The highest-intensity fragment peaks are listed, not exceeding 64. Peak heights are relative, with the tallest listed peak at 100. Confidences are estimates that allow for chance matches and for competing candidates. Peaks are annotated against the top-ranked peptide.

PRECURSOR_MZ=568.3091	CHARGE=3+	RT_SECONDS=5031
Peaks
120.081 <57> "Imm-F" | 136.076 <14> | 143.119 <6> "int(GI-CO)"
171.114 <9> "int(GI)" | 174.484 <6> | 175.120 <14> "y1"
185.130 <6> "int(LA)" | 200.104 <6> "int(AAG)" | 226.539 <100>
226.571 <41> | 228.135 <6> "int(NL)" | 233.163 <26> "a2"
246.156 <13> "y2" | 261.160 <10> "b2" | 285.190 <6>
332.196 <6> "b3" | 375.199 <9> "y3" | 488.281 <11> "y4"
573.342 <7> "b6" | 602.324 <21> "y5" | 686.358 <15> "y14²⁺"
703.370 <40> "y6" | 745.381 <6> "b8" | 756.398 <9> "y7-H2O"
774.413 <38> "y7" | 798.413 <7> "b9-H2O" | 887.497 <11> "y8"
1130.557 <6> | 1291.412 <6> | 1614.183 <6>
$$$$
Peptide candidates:
1. FLAAGIGDALATNLEAR (0.99)
Modifications: none
Chemical formula: C75H123N21O24
Monoisotopic mass: 1701.9050 Da
Cleavages seen: 12 of 16

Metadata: Species: Fomitopsis pinicola. The enzyme used for digestion was trypsin. Instrument used: Orbitrap Exploris 480.